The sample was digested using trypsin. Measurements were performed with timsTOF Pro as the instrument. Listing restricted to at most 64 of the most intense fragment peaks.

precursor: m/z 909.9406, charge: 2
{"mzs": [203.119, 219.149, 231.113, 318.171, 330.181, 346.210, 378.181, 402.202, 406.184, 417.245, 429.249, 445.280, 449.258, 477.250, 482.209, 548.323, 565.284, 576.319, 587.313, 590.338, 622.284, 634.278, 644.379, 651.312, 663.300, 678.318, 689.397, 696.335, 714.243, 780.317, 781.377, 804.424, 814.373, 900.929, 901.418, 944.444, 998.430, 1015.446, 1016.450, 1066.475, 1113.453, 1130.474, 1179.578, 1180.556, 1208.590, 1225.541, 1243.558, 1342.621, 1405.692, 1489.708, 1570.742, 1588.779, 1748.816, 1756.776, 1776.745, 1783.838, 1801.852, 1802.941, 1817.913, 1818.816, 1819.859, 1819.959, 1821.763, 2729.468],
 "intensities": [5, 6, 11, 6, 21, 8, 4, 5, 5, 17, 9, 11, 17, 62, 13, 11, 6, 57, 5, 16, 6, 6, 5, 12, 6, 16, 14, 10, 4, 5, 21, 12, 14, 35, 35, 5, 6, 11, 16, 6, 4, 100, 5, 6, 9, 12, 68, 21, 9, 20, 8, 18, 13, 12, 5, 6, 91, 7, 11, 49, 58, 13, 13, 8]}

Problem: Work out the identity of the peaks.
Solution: 1130.47 y10, 1243.56 y11, 477.25 b4, 576.32 b5, 900.93 precursor-18(2+), 901.42 y8, 1342.62 y12, 330.18 b3, 1489.71 y13, 1588.78 y14, 449.26 a4, 417.25 y4, 814.37 y7, 689.40 b6, 1225.54 y11-18, 804.42 b7, 651.31 y6, 445.28 internal VVFV, 548.32 a5, 231.11 b2, 1015.45 y9, 346.21 internal VVF, 1570.74 y14-18, 663.30 y12-17(2+), 1066.48 y10-64, 318.17 y3, 998.43 y9-17, 634.28 y6-17, 622.28 y11(2+), 203.12 a2, 587.31 y6-64, 1113.45 y10-17

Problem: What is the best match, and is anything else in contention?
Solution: MVVFVIDNSYSM(+15.99)VGNK, probability 99%

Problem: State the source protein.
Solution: Inter-alpha-trypsin inhibitor heavy chain H3 (LOC109056694, A0A9Q9WTN2, Cyprinus carpio), residues 293 to 308 (other genes whose proteins hold it: 1).

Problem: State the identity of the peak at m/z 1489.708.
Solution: Peak at m/z 1489.708, assigned y13: the last 13 residues (FVIDNSYSMVGNK), charge 1+.

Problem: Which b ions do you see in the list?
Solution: b2, b3, b4, b5, b6 and b7.